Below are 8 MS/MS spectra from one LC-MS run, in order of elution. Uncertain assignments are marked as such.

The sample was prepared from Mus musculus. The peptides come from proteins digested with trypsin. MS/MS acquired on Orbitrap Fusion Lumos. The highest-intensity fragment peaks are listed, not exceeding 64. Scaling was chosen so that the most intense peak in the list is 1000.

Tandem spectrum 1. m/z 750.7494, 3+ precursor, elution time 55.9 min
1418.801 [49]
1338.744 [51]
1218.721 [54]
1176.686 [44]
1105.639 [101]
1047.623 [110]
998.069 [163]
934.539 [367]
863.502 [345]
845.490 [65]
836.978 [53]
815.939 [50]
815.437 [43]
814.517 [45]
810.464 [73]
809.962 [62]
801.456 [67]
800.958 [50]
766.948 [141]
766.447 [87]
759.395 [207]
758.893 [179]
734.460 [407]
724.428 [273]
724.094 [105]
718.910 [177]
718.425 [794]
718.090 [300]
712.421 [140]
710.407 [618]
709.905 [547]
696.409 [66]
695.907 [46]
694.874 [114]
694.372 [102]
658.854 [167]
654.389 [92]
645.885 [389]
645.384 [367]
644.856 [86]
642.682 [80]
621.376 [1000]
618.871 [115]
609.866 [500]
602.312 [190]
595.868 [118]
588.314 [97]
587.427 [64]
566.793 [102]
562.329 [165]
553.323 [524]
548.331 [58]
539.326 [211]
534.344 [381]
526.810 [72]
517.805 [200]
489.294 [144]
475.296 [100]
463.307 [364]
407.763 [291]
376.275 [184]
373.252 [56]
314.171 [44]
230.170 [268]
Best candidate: (+229.16)-K(+229.16)TGS(+79.97)YGALAEISASK(+229.16)
Probability correct: 98%
Mods: a TMT 6/10/11-plex tag on the N-terminus, a TMT 6/10/11-plex tag on K1, phosphorylation on S4 and a TMT 6/10/11-plex tag on K15
Calculated mass: 2249.2277 Da
Intensity explained: 75%
Cleavages seen: 12 of 14
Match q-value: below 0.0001
Neutral mass: 2249.226 Da
Annotated peaks:
1418.801 [49] [b10-H3PO4]
1338.744 [51] [y11]
1218.721 [54] [b8-H3PO4]
1176.686 [44] [?]
1105.639 [101] [b7-H3PO4]
1047.623 [110] [y8]
998.069 [163] [?]
934.539 [367] [y7]
863.502 [345] [y6]
845.490 [65] [y6-H2O]
836.978 [53] [?]
815.939 [50] [b11++ M+1]
815.437 [43] [b11++]
814.517 [45] [b4-H3PO4]
810.464 [73] [b12-H3PO4++ M+1]
809.962 [62] [b12-H3PO4++]
801.456 [67] [?]
800.958 [50] [?]
766.948 [141] [b11-H3PO4++ M+1]
766.447 [87] [b11-H3PO4++]
759.395 [207] [b10++ M+1]
758.893 [179] [b10++]
734.460 [407] [y5]
724.428 [273] [?]
724.094 [105] [?]
718.910 [177] [?]
718.425 [794] [?]
718.090 [300] [precursor-H3PO4+++]
712.421 [140] [?]
710.407 [618] [b10-H3PO4++ M+1]
709.905 [547] [b10-H3PO4++]
696.409 [66] [?]
695.907 [46] [?]
694.874 [114] [b9++ M+1]
694.372 [102] [b9++]
658.854 [167] [b8++]
654.389 [92] [?]
645.885 [389] [b9-H3PO4++ M+1]
645.384 [367] [b9-H3PO4++]
644.856 [86] [?]
642.682 [80] [?]
621.376 [1000] [y4]
618.871 [115] [?]
609.866 [500] [b8-H3PO4++]
602.312 [190] [b7++]
595.868 [118] [?]
588.314 [97] [?]
587.427 [64] [b1]
566.793 [102] [b6++]
562.329 [165] [?]
553.323 [524] [b7-H3PO4++]
548.331 [58] [?]
539.326 [211] [?]
534.344 [381] [y3]
526.810 [72] [?]
517.805 [200] [b6-H3PO4++]
489.294 [144] [b5-H3PO4++]
475.296 [100] [?]
463.307 [364] [y2]
407.763 [291] [b4-H3PO4++]
376.275 [184] [y1]
373.252 [56] [b3++]
314.171 [44] [int(LAE)]
230.170 [268] [whole tag]

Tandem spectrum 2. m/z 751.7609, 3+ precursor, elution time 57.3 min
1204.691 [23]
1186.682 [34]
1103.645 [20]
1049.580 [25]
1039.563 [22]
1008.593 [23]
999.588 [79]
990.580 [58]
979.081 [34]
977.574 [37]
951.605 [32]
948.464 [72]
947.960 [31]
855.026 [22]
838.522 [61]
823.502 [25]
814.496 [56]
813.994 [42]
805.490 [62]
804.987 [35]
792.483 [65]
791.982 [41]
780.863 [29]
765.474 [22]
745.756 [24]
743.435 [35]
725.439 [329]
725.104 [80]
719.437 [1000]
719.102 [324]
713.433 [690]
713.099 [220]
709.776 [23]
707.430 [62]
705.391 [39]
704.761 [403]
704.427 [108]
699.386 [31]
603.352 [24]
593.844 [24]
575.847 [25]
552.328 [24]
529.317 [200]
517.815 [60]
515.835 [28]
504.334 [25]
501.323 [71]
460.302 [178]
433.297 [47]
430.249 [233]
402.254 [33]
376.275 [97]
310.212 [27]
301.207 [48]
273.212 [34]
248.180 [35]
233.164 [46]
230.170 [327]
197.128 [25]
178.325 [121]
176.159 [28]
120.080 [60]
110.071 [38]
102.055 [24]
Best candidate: (+229.16)-AEVPVLLTS(+79.97)DK(+229.16)EGK(+229.16)
Probability correct: 95%
Mods: a TMT 6/10/11-plex tag on the N-terminus, phosphorylation on S9, a TMT 6/10/11-plex tag on K11 and a TMT 6/10/11-plex tag on K14
Calculated mass: 2252.2638 Da
Intensity explained: 39%
Cleavages seen: 10 of 13
Neutral mass: 2252.261 Da
Annotated peaks:
1204.691 [23] [y7-H3PO4]
1186.682 [34] [?]
1103.645 [20] [y6-H3PO4]
1049.580 [25] [?]
1039.563 [22] [?]
1008.593 [23] [?]
999.588 [79] [?]
990.580 [58] [?]
979.081 [34] [?]
977.574 [37] [?]
951.605 [32] [b7]
948.464 [72] [?]
947.960 [31] [?]
855.026 [22] [?]
838.522 [61] [b6]
823.502 [25] [?]
814.496 [56] [y11-H3PO4++ M+1]
813.994 [42] [y11-H3PO4++]
805.490 [62] [?]
804.987 [35] [?]
792.483 [65] [?]
791.982 [41] [?]
780.863 [29] [?]
765.474 [22] [y10-H3PO4++]
745.756 [24] [precursor-H2O+++]
743.435 [35] [?]
725.439 [329] [b5]
725.104 [80] [?]
719.437 [1000] [?]
719.102 [324] [precursor-H3PO4+++]
713.433 [690] [?]
713.099 [220] [?]
709.776 [23] [?]
707.430 [62] [b5-H2O]
705.391 [39] [?]
704.761 [403] [?]
704.427 [108] [?]
699.386 [31] [?]
603.352 [24] [?]
593.844 [24] [?]
575.847 [25] [?]
552.328 [24] [y6-H3PO4++]
529.317 [200] [b3]
517.815 [60] [y5++]
515.835 [28] [?]
504.334 [25] [?]
501.323 [71] [a3]
460.302 [178] [y4++]
433.297 [47] [y2]
430.249 [233] [b2]
402.254 [33] [a2]
376.275 [97] [y1]
310.212 [27] [int(PVL)]
301.207 [48] [b1]
273.212 [34] [a1]
248.180 [35] [?]
233.164 [46] [?]
230.170 [327] [whole tag]
197.128 [25] [?]
178.325 [121] [?]
176.159 [28] [?]
120.080 [60] [?]
110.071 [38] [?]
102.055 [24] [Imm-E]

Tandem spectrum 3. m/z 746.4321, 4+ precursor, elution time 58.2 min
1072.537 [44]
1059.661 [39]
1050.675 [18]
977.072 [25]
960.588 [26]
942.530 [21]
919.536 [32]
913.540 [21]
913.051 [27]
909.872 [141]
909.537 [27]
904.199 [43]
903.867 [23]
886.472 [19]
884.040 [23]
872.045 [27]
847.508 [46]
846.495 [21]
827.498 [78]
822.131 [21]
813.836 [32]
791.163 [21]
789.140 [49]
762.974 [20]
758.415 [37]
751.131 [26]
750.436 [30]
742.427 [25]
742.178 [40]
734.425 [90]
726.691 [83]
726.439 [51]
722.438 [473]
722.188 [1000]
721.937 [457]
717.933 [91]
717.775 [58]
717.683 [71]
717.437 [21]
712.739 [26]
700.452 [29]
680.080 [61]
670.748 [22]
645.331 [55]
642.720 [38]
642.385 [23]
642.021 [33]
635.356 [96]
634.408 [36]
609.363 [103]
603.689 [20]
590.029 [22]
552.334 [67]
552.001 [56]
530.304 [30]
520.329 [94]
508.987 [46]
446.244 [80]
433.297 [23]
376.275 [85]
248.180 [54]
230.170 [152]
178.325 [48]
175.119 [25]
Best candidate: (+229.16)-TDS(+79.97)RDK(+229.16)PLK(+229.16)DVIIVDSGK(+229.16)
Probability correct: 95%
Close rivals: (+229.16)-T(+79.97)DSRDK(+229.16)PLK(+229.16)DVIIVDSGK(+229.16) (confidence 5%)
These differ only in where the modification sits.
Mods: a TMT 6/10/11-plex tag on the N-terminus, phosphorylation on S3, a TMT 6/10/11-plex tag on K6, a TMT 6/10/11-plex tag on K9 and a TMT 6/10/11-plex tag on K18
Calculated mass: 2981.6974 Da
Intensity explained: 61%
Cleavages seen: 10 of 17
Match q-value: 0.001
Neutral mass: 2981.699 Da
Annotated peaks under the best match:
1072.537 [44] [?]
1059.661 [39] [y8]
1050.675 [18] [?]
977.072 [25] [?]
960.588 [26] [y7]
942.530 [21] [?]
919.536 [32] [?]
913.540 [21] [b10-H3PO4++]
913.051 [27] [?]
909.872 [141] [?]
909.537 [27] [?]
904.199 [43] [?]
903.867 [23] [?]
886.472 [19] [?]
884.040 [23] [?]
872.045 [27] [?]
847.508 [46] [y6]
846.495 [21] [y16+++]
827.498 [78] [?]
822.131 [21] [?]
813.836 [32] [?]
791.163 [21] [?]
789.140 [49] [?]
762.974 [20] [?]
758.415 [37] [?]
751.131 [26] [?]
750.436 [30] [b13+++]
742.427 [25] [precursor-NH3++++ M+1]
742.178 [40] [precursor-NH3++++]
734.425 [90] [y5]
726.691 [83] [?]
726.439 [51] [?]
722.438 [473] [precursor-H3PO4++++ M+2]
722.188 [1000] [precursor-H3PO4++++ M+1]
721.937 [457] [precursor-H3PO4++++]
717.933 [91] [?]
717.775 [58] [?]
717.683 [71] [?]
717.437 [21] [?]
712.739 [26] [b12+++]
700.452 [29] [y13+++]
680.080 [61] [?]
670.748 [22] [?]
645.331 [55] [?]
642.720 [38] [?]
642.385 [23] [?]
642.021 [33] [b10+++]
635.356 [96] [y4]
634.408 [36] [?]
609.363 [103] [?]
603.689 [20] [?]
590.029 [22] [?]
552.334 [67] [?]
552.001 [56] [?]
530.304 [30] [?]
520.329 [94] [y3]
508.987 [46] [?]
446.244 [80] [b2]
433.297 [23] [y2]
376.275 [85] [y1]
248.180 [54] [?]
230.170 [152] [whole tag]
178.325 [48] [?]
175.119 [25] [?]

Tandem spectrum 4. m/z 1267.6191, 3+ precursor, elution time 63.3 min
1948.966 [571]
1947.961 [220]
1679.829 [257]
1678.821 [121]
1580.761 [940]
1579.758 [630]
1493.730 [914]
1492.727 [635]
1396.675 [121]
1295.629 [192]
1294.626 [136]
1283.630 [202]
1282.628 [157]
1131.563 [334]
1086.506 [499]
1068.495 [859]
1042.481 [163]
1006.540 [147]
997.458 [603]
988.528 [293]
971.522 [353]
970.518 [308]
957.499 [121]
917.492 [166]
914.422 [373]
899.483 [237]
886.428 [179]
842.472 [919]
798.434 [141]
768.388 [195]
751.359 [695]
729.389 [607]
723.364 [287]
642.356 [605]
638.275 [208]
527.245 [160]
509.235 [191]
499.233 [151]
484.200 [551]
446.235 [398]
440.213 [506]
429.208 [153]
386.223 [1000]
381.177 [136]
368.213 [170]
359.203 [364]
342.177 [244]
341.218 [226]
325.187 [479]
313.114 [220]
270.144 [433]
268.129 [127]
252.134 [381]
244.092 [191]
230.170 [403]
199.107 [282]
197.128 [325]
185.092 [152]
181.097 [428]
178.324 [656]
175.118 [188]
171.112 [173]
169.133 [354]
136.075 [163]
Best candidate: (+229.16)-SS(+79.97)PGLYTAPVQDSLQPTAVSPTYSSDISPVSPSR
Probability correct: 90%
Close rivals: (+229.16)-S(+79.97)SPGLYTAPVQDSLQPTAVSPTYSSDISPVSPSR (confidence 5%)
These differ only in where the modification sits.
Mods: a TMT 6/10/11-plex tag on the N-terminus and phosphorylation on S2
Calculated mass: 3799.8396 Da
Intensity explained: 81%
Cleavages seen: 19 of 33
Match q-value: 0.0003
Neutral mass: 3799.835 Da
Annotated peaks under the best match:
1948.966 [571] [?]
1947.961 [220] [y19]
1679.829 [257] [?]
1678.821 [121] [y16]
1580.761 [940] [y15 M+1]
1579.758 [630] [y15]
1493.730 [914] [y14 M+1]
1492.727 [635] [y14]
1396.675 [121] [?]
1295.629 [192] [y12 M+1]
1294.626 [136] [y12]
1283.630 [202] [b10 M+1]
1282.628 [157] [b10]
1131.563 [334] [y11]
1086.506 [499] [b8]
1068.495 [859] [b8-H2O]
1042.481 [163] [?]
1006.540 [147] [?]
997.458 [603] [b7-H2O]
988.528 [293] [b8-H3PO4]
971.522 [353] [?]
970.518 [308] [?]
957.499 [121] [y9]
917.492 [166] [b7-H3PO4]
914.422 [373] [b6]
899.483 [237] [?]
886.428 [179] [a6]
842.472 [919] [y8]
798.434 [141] [?]
768.388 [195] [?]
751.359 [695] [b5]
729.389 [607] [y7]
723.364 [287] [a5]
642.356 [605] [y6]
638.275 [208] [b4]
527.245 [160] [int(PVQDS)]
509.235 [191] [?]
499.233 [151] [?]
484.200 [551] [b2]
446.235 [398] [y4]
440.213 [506] [int(PVQD)]
429.208 [153] [y4-NH3]
386.223 [1000] [b2-H3PO4]
381.177 [136] [?]
368.213 [170] [?]
359.203 [364] [y3]
342.177 [244] [y3-NH3]
341.218 [226] [?]
325.187 [479] [int(PVQ)]
313.114 [220] [?]
270.144 [433] [int(TAP)]
268.129 [127] [?]
252.134 [381] [int(TAP-H2O)]
244.092 [191] [int(QD)]
230.170 [403] [whole tag]
199.107 [282] [int(PT)]
197.128 [325] [int(PV)]
185.092 [152] [int(SP)]
181.097 [428] [int(PT-H2O)]
178.324 [656] [?]
175.118 [188] [y1]
171.112 [173] [int(GL)]
169.133 [354] [int(PV-CO)]
136.075 [163] [Imm-Y]

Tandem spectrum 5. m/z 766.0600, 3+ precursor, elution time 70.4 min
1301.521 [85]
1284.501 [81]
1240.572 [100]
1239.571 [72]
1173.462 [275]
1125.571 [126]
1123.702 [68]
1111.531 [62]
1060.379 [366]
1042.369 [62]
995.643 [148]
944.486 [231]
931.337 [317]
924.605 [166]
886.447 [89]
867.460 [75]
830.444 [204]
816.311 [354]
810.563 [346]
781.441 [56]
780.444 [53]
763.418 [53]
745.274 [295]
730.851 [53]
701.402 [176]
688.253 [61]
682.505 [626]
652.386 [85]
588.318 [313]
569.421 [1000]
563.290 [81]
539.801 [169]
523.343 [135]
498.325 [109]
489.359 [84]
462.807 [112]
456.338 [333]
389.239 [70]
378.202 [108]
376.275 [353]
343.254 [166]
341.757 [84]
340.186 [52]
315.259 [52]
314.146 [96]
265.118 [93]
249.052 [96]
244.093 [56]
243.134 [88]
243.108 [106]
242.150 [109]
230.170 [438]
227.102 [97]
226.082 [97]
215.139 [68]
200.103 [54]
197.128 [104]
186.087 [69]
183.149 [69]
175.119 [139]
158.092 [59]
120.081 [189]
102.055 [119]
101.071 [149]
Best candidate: (+229.16)-ILIIQNAQLEDAGSYNC(+45.99)R
Probability correct: 99%
Mods: a TMT 6/10/11-plex tag on the N-terminus and methylthio (MMTS) blocking on C17
Calculated mass: 2295.1554 Da
Intensity explained: 62%
Cleavages seen: 14 of 17
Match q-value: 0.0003
Neutral mass: 2295.158 Da
Annotated peaks:
1301.521 [85] [y11]
1284.501 [81] [y11-NH3]
1240.572 [100] [?]
1239.571 [72] [?]
1173.462 [275] [y10]
1125.571 [126] [?]
1123.702 [68] [b8]
1111.531 [62] [?]
1060.379 [366] [y9]
1042.369 [62] [y9-H2O]
995.643 [148] [b7]
944.486 [231] [?]
931.337 [317] [y8]
924.605 [166] [b6]
886.447 [89] [?]
867.460 [75] [?]
830.444 [204] [?]
816.311 [354] [y7]
810.563 [346] [b5]
781.441 [56] [?]
780.444 [53] [?]
763.418 [53] [?]
745.274 [295] [y6]
730.851 [53] [?]
701.402 [176] [?]
688.253 [61] [y5]
682.505 [626] [b4]
652.386 [85] [?]
588.318 [313] [?]
569.421 [1000] [b3]
563.290 [81] [?]
539.801 [169] [?]
523.343 [135] [?]
498.325 [109] [?]
489.359 [84] [?]
462.807 [112] [?]
456.338 [333] [b2]
389.239 [70] [?]
378.202 [108] [?]
376.275 [353] [?]
343.254 [166] [b1]
341.757 [84] [?]
340.186 [52] [?]
315.259 [52] [a1]
314.146 [96] [int(QNA)]
265.118 [93] [?]
249.052 [96] [?]
244.093 [56] [int(DAG)]
243.134 [88] [int(LE)]
243.108 [106] [int(QN)]
242.150 [109] [int(IQ)]
230.170 [438] [whole tag]
227.102 [97] [?]
226.082 [97] [?]
215.139 [68] [int(LE-CO)]
200.103 [54] [int(AQ)]
197.128 [104] [?]
186.087 [69] [int(NA)]
183.149 [69] [?]
175.119 [139] [y1]
158.092 [59] [y1-NH3]
120.081 [189] [?]
102.055 [119] [Imm-E]
101.071 [149] [Imm-Q]

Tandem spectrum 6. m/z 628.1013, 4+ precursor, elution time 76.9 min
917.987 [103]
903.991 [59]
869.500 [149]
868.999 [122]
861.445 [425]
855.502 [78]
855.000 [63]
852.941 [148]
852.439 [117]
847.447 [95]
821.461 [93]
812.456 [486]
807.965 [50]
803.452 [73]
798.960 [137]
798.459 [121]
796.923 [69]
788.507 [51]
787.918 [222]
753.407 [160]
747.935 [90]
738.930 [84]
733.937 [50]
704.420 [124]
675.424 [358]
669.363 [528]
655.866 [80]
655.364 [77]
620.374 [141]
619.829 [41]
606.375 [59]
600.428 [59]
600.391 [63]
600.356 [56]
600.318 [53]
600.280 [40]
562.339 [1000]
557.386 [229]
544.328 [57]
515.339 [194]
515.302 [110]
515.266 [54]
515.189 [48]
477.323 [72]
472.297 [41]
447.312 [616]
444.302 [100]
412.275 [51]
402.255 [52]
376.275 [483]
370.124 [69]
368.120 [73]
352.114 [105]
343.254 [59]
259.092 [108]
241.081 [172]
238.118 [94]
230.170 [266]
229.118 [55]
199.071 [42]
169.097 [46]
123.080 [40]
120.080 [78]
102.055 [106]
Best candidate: (+229.16)-LS(+79.97)FSGLRAPVPASELLDAK(+229.16)
Probability correct: 70%
Close rivals: (+229.16)-LSFS(+79.97)GLRAPVPASELLDAK(+229.16) (confidence 30%)
These differ only in where the modification sits.
Neutral mass: 2508.376 Da
Annotated peaks under the best match:
917.987 [103] [b15++]
903.991 [59] [?]
869.500 [149] [b15-H3PO4++ M+1]
868.999 [122] [b15-H3PO4++]
861.445 [425] [b14++]
855.502 [78] [?]
855.000 [63] [?]
852.941 [148] [b14-H2O++ M+1]
852.439 [117] [b14-H2O++]
847.447 [95] [?]
821.461 [93] [?]
812.456 [486] [b14-H3PO4++]
807.965 [50] [?]
803.452 [73] [?]
798.960 [137] [?]
798.459 [121] [?]
796.923 [69] [b13++]
788.507 [51] [y5]
787.918 [222] [b13-H2O++]
753.407 [160] [b12++]
747.935 [90] [b13-H3PO4++]
738.930 [84] [?]
733.937 [50] [?]
704.420 [124] [b12-H3PO4++]
675.424 [358] [y4]
669.363 [528] [b10++]
655.866 [80] [?]
655.364 [77] [?]
620.374 [141] [b10-H3PO4++]
619.829 [41] [b9++]
606.375 [59] [?]
600.428 [59] [?]
600.391 [63] [?]
600.356 [56] [?]
600.318 [53] [?]
600.280 [40] [?]
562.339 [1000] [y3]
557.386 [229] [?]
544.328 [57] [y3-H2O]
515.339 [194] [?]
515.302 [110] [?]
515.266 [54] [?]
515.189 [48] [?]
477.323 [72] [?]
472.297 [41] [?]
447.312 [616] [y2]
444.302 [100] [?]
412.275 [51] [b2-H3PO4]
402.255 [52] [?]
376.275 [483] [y1]
370.124 [69] [?]
368.120 [73] [?]
352.114 [105] [?]
343.254 [59] [b1]
259.092 [108] [?]
241.081 [172] [?]
238.118 [94] [?]
230.170 [266] [whole tag]
229.118 [55] [int(LD)]
199.071 [42] [?]
169.097 [46] [int(AP)]
123.080 [40] [?]
120.080 [78] [Imm-F]
102.055 [106] [Imm-E]

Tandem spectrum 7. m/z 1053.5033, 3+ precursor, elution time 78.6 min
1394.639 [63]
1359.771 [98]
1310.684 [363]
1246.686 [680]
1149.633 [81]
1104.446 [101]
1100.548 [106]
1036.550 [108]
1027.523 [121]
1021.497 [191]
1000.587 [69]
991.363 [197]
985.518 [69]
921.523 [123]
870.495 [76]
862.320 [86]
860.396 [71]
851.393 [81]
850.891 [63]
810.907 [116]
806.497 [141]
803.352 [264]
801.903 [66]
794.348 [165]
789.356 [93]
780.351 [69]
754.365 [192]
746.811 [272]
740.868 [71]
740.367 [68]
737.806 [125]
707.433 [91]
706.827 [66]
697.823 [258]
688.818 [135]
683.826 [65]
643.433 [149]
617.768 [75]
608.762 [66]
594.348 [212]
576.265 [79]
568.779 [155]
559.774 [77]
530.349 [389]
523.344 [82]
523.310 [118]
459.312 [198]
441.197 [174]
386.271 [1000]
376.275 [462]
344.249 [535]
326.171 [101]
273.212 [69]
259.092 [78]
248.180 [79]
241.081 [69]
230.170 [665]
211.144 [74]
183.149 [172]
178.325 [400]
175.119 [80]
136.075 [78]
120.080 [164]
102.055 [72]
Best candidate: (+229.16)-RS(+79.97)LGDMS(+79.97)DEELLLPIDDYLAM(+15.99)K(+229.16)
Probability correct: 90%
Mods: a TMT 6/10/11-plex tag on the N-terminus, phosphorylation on S2, phosphorylation on S7, oxidation on M21 and a TMT 6/10/11-plex tag on K22
Calculated mass: 3157.4771 Da
Intensity explained: 51%
Cleavages seen: 9 of 21
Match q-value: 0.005
Neutral mass: 3157.488 Da
Annotated peaks:
1394.639 [63] [?]
1359.771 [98] [y10-CH4SO]
1310.684 [363] [y9]
1246.686 [680] [y9-CH4SO]
1149.633 [81] [y8-CH4SO]
1104.446 [101] [?]
1100.548 [106] [y7]
1036.550 [108] [y7-CH4SO]
1027.523 [121] [?]
1021.497 [191] [?]
1000.587 [69] [?]
991.363 [197] [?]
985.518 [69] [y6]
921.523 [123] [y6-CH4SO]
870.495 [76] [y5]
862.320 [86] [?]
860.396 [71] [?]
851.393 [81] [?]
850.891 [63] [?]
810.907 [116] [?]
806.497 [141] [y5-CH4SO]
803.352 [264] [?]
801.903 [66] [?]
794.348 [165] [?]
789.356 [93] [?]
780.351 [69] [?]
754.365 [192] [?]
746.811 [272] [?]
740.868 [71] [?]
740.367 [68] [?]
737.806 [125] [?]
707.433 [91] [y4]
706.827 [66] [?]
697.823 [258] [?]
688.818 [135] [?]
683.826 [65] [?]
643.433 [149] [y4-CH4SO]
617.768 [75] [?]
608.762 [66] [?]
594.348 [212] [y3]
576.265 [79] [?]
568.779 [155] [?]
559.774 [77] [?]
530.349 [389] [y3-CH4SO]
523.344 [82] [?]
523.310 [118] [y2]
459.312 [198] [y2-CH4SO]
441.197 [174] [int(PIDD)]
386.271 [1000] [b1]
376.275 [462] [y1]
344.249 [535] [?]
326.171 [101] [int(PID)]
273.212 [69] [?]
259.092 [78] [?]
248.180 [79] [?]
241.081 [69] [?]
230.170 [665] [whole tag]
211.144 [74] [?]
183.149 [172] [?]
178.325 [400] [?]
175.119 [80] [?]
136.075 [78] [Imm-Y]
120.080 [164] [?]
102.055 [72] [Imm-E]

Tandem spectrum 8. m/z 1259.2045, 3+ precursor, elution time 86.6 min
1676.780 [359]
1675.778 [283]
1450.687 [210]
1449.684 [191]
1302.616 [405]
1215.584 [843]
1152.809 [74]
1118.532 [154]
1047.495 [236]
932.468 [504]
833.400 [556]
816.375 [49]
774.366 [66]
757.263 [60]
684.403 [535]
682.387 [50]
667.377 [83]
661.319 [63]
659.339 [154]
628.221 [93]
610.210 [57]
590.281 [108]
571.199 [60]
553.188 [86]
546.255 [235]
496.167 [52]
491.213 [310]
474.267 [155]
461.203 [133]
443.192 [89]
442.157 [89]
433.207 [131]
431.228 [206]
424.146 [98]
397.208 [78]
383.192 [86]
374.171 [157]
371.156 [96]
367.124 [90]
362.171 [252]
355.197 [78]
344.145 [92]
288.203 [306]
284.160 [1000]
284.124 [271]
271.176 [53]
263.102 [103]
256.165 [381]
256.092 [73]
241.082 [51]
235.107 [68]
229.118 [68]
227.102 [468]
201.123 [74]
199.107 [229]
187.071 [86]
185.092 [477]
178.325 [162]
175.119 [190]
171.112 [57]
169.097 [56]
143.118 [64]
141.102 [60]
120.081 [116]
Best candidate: (+42.01)-AAVFDLDLET(+79.97)EEGSEGEGEPEFSPADVC(+45.99)PLGELR
Probability correct: 70%
Close rivals: (+42.01)-AAVFDLDLETEEGS(+79.97)EGEGEPEFSPADVC(+45.99)PLGELR (confidence 25%)
These differ only in where the modification sits.
Neutral mass: 3774.592 Da
Annotated peaks under the best match:
1676.780 [359] [y15 M+1]
1675.778 [283] [y15]
1450.687 [210] [y13 M+1]
1449.684 [191] [y13]
1302.616 [405] [y12]
1215.584 [843] [y11]
1152.809 [74] [?]
1118.532 [154] [y10]
1047.495 [236] [y9]
932.468 [504] [y8]
833.400 [556] [y7]
816.375 [49] [y7-NH3]
774.366 [66] [b7]
757.263 [60] [?]
684.403 [535] [y6]
682.387 [50] [?]
667.377 [83] [y6-NH3]
661.319 [63] [?]
659.339 [154] [b6]
628.221 [93] [?]
610.210 [57] [?]
590.281 [108] [?]
571.199 [60] [?]
553.188 [86] [int(LET(+79.97)E)]
546.255 [235] [b5]
496.167 [52] [?]
491.213 [310] [int(FDLD)]
474.267 [155] [y4]
461.203 [133] [int(PEFS)]
443.192 [89] [?]
442.157 [89] [?]
433.207 [131] [int(AVFD)]
431.228 [206] [b4]
424.146 [98] [int(LET(+79.97))]
397.208 [78] [int(PLGE)]
383.192 [86] [int(PADV)]
374.171 [157] [int(PEF)]
371.156 [96] [int(SPAD)]
367.124 [90] [?]
362.171 [252] [int(VFD)]
355.197 [78] [?]
344.145 [92] [int(DLD)]
288.203 [306] [y2]
284.160 [1000] [b3]
284.124 [271] [int(GEP)]
271.176 [53] [y2-NH3]
263.102 [103] [int(FD)]
256.165 [381] [a3]
256.092 [73] [?]
241.082 [51] [?]
235.107 [68] [int(FS)]
229.118 [68] [int(DL)]
227.102 [468] [int(EP)]
201.123 [74] [int(DL-CO)]
199.107 [229] [int(EP-CO)]
187.071 [86] [int(EG)]
185.092 [477] [b2]
178.325 [162] [?]
175.119 [190] [y1]
171.112 [57] [int(AV)]
169.097 [56] [int(PA)]
143.118 [64] [int(AV-CO)]
141.102 [60] [int(PA-CO)]
120.081 [116] [Imm-F]